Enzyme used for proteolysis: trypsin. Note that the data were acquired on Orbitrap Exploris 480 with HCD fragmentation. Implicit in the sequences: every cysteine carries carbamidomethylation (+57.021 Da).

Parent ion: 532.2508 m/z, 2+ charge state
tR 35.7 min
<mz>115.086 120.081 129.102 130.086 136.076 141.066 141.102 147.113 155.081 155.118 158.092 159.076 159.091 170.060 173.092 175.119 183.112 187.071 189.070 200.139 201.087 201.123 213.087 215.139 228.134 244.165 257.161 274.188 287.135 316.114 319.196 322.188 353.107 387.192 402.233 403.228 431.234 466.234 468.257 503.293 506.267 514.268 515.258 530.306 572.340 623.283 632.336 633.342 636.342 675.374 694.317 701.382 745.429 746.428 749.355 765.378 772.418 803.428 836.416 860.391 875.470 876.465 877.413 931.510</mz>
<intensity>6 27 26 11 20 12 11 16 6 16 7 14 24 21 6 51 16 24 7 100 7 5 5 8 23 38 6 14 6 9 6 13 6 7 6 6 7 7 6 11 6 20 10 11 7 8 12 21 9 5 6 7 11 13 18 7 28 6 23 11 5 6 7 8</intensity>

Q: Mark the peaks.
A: imm(Y) at 136.076; y1-NH3 at 158.092; imm(W) at 159.091; y1 at 175.119; y3 at 387.192; y6 at 749.355; y7-NH3 at 860.391; y7 at 877.413

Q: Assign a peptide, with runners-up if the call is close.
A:
* WQAQYPDR: confident
Probable second peptide in the scan: NIAEAVM[Oxidation]TAK/2 at m/z 532.28, with y1 at 147.113; b2 at 228.134; y3 at 319.196; y4 at 466.234; y6 at 636.342; y7 at 765.378; y8 at 836.416